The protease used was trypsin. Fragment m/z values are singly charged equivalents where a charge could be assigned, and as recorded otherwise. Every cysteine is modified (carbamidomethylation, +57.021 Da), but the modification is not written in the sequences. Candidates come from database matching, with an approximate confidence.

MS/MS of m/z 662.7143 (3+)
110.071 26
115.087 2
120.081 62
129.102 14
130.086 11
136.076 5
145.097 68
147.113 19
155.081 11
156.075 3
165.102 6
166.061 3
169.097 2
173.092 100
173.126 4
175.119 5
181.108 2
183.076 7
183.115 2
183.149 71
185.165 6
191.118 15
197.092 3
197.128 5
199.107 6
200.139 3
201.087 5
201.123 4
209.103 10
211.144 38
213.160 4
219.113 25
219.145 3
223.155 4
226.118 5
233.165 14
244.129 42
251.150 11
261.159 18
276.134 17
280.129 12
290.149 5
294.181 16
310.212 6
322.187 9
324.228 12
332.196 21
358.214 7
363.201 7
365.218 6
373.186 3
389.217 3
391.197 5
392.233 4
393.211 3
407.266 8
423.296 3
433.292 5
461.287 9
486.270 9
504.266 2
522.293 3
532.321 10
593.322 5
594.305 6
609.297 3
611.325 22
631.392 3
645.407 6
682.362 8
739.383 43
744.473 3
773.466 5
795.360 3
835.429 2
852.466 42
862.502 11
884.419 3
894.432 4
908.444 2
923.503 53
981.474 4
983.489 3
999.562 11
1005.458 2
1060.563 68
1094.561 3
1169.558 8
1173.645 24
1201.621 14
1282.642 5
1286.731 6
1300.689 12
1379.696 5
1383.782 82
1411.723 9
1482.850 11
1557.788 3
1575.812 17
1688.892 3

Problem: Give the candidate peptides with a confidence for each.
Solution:
#1 TAAFLVPILHALGAPQGGPR, probability 0.99

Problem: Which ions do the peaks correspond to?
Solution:
175.119: y(1) +R
165.102: y(3)(2+) +GP
611.325: y(6) +PQG
682.362: y(7) +A
739.383: y(8) +G
852.466: y(9) +L
923.503: y(10) +A
1060.563: y(11) +H
1173.645: y(12) +L
1286.731: y(13) +I
1383.782: y(14) +P
1482.850: y(15) +V
173.092: b(2) +TA
244.129: b(3) +A
391.197: b(4) +F
532.321: b(10)(2+)
155.081: b(2)-H2O
226.118: b(3)-H2O
373.186: b(4)-H2O
486.270: b(5)-H2O
145.097: a(2)
363.201: a(4)
169.097: internal AP
181.108: internal HA-CO
183.149: internal PI-CO
185.165: internal LV-CO
191.118: internal AF-CO
197.128: internal VP
209.103: internal HA
211.144: internal PI
213.160: internal LV
219.113: internal AF
223.155: internal LH-CO
233.165: internal FL-CO
251.150: internal LH
261.159: internal FL
290.149: internal AAF
310.212: internal LVP
322.187: internal LHA
324.228: internal PIL
332.196: internal AFL
423.296: internal LVPI
461.287: internal PILH
645.407: internal PILHAL
110.071: H immonium
120.081: F immonium

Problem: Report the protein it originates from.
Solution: Probable ATP-dependent RNA helicase DDX52 (LOC118269056, A0A9R0D4D0, Spodoptera frugiperda), residues 190 to 209 (not unique: other genes encoding it, 1).